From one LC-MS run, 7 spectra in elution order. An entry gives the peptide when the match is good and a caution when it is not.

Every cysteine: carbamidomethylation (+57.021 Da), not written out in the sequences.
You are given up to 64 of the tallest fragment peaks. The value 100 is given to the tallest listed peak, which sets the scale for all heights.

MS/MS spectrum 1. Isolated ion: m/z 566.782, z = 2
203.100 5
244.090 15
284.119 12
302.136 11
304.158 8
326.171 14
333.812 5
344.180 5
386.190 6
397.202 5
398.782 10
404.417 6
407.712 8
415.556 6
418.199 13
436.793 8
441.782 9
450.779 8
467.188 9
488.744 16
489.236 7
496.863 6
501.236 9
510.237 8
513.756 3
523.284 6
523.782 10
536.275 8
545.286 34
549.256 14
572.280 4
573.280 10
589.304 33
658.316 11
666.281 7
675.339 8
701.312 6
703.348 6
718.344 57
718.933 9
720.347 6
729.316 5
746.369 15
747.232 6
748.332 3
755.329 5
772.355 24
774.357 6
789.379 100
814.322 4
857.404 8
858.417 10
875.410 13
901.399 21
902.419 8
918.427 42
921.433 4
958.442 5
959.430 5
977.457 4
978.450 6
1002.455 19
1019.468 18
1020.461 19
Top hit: ITEAEK[+43.0058]NER (90%)
Bonds covered: 8 of 8
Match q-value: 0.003
Precursor neutral mass: 1131.549 Da
Ions assigned: int. NE 244.090, y2 304.158, b3-H2O 326.171, b3 344.180, y6-H2O++ 386.190, b4-H2O 397.202, y3 418.199, y8-H2O++ 501.236, y8++ 510.237, y4-NH3 572.280, y4 589.304, y5-NH3 701.312, y5 718.344, y6-NH3 772.355, y6 789.379, y7-NH3 901.399, y7 918.427, b8 958.442, y8-NH3 1002.455, y8 1019.468

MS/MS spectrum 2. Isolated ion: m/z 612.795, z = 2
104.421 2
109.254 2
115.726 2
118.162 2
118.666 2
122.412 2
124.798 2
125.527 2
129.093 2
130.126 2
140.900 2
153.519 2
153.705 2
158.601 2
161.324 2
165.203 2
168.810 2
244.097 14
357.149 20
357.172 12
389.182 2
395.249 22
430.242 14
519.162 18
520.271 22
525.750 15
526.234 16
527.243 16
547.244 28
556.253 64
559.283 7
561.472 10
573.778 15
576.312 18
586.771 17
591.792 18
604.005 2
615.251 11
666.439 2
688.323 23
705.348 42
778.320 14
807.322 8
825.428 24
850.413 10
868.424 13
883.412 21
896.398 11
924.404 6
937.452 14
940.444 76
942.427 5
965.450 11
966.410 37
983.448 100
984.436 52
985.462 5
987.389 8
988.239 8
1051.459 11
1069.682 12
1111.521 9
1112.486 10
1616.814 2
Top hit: LQDYEEK[+43.0058]TR (85%); else none of these (15%)
Bonds covered: 7 of 8
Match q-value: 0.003
Precursor neutral mass: 1223.575 Da
Ions assigned: b3 357.172, y3-NH3 430.242, b8++ 525.750, y8-H2O++ 547.244, y8++ 556.253, y4-NH3 559.283, y4 576.312, y5-NH3 688.323, y5 705.348, b6 778.320, y6-H2O 850.413, y6 868.424, y7-H2O 965.450, y7-NH3 966.410, y7 983.448, y8 1111.521

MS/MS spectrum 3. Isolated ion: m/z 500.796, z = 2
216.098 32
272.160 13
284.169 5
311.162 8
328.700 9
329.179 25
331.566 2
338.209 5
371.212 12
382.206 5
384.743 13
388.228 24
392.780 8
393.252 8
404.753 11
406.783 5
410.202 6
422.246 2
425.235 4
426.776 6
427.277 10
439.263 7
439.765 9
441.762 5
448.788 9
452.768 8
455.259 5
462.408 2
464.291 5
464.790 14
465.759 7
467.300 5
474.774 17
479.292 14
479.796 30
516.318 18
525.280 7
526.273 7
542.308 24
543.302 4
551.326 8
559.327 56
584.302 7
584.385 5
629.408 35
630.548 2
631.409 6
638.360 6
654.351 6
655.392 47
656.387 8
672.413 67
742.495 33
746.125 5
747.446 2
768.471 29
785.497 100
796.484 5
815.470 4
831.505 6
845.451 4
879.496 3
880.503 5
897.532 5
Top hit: SQILK[+43.0058]NVR (90%)
Bonds covered: 4 of 7
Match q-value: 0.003
Precursor neutral mass: 999.577 Da
Ions assigned: b2 216.098, b3 329.179, y6-NH3++ 384.743, y3 388.228, y6++ 393.252, b4-NH3 425.235, y4-NH3 542.308, y4 559.327, y5-NH3 655.392, y5 672.413, y6-NH3 768.471, y6 785.497

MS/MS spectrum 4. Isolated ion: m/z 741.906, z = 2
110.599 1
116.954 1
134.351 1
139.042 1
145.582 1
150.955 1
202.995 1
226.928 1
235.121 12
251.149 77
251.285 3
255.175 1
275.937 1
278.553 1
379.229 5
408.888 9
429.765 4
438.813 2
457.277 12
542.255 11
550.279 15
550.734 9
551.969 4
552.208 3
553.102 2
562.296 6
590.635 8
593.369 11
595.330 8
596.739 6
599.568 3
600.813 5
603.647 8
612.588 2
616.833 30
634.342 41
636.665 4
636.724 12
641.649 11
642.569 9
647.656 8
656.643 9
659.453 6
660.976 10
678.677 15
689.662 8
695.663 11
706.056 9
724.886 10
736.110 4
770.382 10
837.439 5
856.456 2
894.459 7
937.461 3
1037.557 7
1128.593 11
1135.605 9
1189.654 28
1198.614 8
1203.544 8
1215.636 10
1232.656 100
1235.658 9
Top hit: unidentified
Precursor neutral mass: 1481.797 Da

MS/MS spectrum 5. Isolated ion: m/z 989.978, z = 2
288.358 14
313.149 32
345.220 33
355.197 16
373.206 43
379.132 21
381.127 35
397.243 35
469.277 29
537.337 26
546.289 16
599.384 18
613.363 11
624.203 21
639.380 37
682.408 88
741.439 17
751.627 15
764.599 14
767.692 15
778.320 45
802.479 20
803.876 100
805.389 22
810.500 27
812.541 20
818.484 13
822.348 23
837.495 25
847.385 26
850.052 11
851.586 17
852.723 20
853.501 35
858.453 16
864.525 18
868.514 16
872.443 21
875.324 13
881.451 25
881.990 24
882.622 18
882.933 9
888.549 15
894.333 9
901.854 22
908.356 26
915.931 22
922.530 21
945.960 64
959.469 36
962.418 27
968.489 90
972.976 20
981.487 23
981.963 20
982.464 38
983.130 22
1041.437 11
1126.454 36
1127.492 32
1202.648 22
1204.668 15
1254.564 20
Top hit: TLASPLVK[+43.0058]SFNRNECEA (40%); else none of these (60%)
Precursor neutral mass: 1977.941 Da
Ions assigned: b4-H2O 355.197, b4 373.206, y3 379.132, int. SPLV 397.243, b7 682.408, y6 778.320, y13++ 803.876, y14++ 847.385, b8 853.501, b15-NH3++ 872.443, y7-NH3 875.324, y15++ 882.933, b9-H2O 922.530, prec-NH3++ 981.487, y9 1126.454

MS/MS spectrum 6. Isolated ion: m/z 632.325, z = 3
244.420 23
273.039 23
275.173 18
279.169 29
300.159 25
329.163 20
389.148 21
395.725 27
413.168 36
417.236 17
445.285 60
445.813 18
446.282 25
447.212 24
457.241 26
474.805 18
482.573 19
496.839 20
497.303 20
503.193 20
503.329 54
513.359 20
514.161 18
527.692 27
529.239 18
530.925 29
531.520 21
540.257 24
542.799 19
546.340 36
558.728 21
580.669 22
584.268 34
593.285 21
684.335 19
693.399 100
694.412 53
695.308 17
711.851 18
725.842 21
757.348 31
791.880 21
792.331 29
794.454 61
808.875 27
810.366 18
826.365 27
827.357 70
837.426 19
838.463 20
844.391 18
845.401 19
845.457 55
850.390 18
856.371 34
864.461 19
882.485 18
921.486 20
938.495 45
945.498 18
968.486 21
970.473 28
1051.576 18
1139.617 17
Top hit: LLDNWDSLGSTFTK[+43.0058]VR (40%); else none of these (60%)
Precursor neutral mass: 1893.953 Da
Ions assigned: y3 445.285, int. LDNW 529.239, y4 546.340, y5 693.399, y12-NH3++ 711.851, b6 757.348, y6 794.454, b7-H2O 826.365, b7-NH3 827.357, b7 844.391, b7 isotope 845.401, y7-NH3 864.461, y8-NH3 921.486, y8 938.495, y9 1051.576

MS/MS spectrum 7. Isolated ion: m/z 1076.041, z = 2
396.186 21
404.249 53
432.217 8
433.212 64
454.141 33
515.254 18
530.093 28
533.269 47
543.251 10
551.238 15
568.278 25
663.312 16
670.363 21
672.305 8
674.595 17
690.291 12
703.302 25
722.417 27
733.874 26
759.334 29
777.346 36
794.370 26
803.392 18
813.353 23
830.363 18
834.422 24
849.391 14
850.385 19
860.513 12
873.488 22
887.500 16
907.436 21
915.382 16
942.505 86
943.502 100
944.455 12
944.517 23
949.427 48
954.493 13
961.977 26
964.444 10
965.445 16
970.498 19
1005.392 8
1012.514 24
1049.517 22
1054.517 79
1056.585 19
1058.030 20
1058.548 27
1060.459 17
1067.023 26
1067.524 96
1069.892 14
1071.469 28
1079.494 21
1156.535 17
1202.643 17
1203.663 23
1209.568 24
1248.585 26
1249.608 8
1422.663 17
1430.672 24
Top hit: EVQGFESATFLGYFK[+43.0058]SGLK (35%); else none of these (65%)
Precursor neutral mass: 2150.067 Da
Ions assigned: b4-H2O 396.186, y4 404.249, b5-H2O 543.251, b6-H2O 672.305, y6 722.417, b7-H2O 759.334, b7 777.346, b8-H2O 830.363, y8 942.505, y8 isotope 943.502, b9 949.427, y17++ 961.977, prec-H2O++ 1067.023, prec-NH3++ 1067.524, y10 1202.643, b11 1209.568, b12-H2O 1248.585

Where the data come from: Digestion protease: trypsin. The experiment used maXis as its mass spectrometer.